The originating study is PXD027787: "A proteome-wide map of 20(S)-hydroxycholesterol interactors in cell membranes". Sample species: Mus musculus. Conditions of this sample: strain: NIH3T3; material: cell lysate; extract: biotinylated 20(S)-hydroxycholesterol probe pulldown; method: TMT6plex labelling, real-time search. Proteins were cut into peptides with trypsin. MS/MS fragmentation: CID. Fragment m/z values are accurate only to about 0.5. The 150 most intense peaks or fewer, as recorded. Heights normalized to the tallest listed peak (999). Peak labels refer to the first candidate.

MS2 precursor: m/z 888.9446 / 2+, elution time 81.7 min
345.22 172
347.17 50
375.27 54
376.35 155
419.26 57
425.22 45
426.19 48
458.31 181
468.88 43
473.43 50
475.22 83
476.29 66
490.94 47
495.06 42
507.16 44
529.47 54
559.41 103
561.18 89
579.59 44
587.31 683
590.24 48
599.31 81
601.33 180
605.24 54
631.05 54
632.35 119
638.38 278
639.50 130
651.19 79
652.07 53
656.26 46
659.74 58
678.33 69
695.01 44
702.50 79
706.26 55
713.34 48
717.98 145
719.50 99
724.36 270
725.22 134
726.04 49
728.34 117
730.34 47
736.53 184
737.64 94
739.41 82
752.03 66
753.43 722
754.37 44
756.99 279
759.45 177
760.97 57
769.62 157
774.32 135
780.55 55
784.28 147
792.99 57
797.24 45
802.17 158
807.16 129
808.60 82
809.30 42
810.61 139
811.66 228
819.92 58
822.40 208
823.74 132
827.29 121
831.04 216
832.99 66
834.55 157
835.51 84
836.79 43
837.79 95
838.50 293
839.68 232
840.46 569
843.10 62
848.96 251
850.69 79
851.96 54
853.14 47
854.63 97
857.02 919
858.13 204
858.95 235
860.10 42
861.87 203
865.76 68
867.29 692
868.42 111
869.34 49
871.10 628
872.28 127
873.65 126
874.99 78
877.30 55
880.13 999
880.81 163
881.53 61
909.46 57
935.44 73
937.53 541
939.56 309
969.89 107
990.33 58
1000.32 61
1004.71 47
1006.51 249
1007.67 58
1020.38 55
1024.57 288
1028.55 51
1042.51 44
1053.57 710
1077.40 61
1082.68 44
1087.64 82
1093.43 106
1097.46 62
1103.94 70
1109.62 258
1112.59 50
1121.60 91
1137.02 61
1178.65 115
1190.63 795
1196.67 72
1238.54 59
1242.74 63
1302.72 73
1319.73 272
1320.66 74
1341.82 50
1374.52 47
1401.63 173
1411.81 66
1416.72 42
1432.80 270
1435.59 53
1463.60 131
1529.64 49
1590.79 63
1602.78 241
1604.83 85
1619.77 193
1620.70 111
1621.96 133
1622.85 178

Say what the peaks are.
y4+ 599.31, y6+ 753.43, y7+ 840.46, y8+ 939.56, y9+ 1053.57, y10+ 1190.63, y11+ 1319.73, y12+ 1432.80, b1+ 345.22, b2+ 458.31, b3+ 587.31, b4+ 724.36, b5+ 838.50, b6+ 937.53, b7+ 1024.57, b8+ 1121.60, b9+ 1178.65, b10+ 1341.82, b12+ 1602.78, y3-NH3+ 419.26, y5-H2O+ 638.38, y7-H2O+ 822.40, y11-NH3+ 1302.72, b7-H2O+ 1006.51, a3+ 559.41, p-H2O++ 880.13, y5-H2O+ isotope 639.50, b4+ isotope 725.22, y6+ isotope 754.37, y11+ isotope 1320.66

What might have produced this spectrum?
[TMT6plex]-DLEHNVSPGYNFR
Match probability: 99%